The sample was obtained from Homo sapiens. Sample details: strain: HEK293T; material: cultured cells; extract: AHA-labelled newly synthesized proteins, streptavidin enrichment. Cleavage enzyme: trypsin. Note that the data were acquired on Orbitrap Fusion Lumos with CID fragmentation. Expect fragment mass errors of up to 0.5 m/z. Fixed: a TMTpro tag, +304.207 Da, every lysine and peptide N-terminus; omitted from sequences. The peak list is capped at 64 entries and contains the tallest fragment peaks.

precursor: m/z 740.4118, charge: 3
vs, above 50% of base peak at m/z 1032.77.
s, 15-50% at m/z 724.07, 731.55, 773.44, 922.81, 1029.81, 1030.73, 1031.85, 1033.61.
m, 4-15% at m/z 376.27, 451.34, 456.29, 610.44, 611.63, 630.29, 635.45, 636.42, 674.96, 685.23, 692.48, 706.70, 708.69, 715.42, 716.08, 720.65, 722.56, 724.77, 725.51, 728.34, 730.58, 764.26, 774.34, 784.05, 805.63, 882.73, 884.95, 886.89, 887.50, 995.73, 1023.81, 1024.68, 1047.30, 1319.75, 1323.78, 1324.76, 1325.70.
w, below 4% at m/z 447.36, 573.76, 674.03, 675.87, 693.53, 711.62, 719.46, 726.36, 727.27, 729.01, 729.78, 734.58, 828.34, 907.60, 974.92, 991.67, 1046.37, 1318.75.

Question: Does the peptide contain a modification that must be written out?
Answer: No.

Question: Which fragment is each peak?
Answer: 456.29 is y4; 725.51 is y6 +LR; 724.07 is y13(2+); 805.63 is y14(2+) +Y; 886.89 is y15(2+) +Y; 922.81 is y16(2+) +A; 376.27 is b1 +A; 447.36 is b2 +A; 610.44 is b3 +Y; 773.44 is b4 +Y; 882.73 is b13(2+); 774.34 is b4 M+1

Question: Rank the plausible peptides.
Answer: AAYYPPSQIAQLRPSPR 99%

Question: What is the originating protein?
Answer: Polyadenylate-binding protein 1 (PABPC1, P11940), residues 420 to 436.

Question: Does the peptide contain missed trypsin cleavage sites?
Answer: None.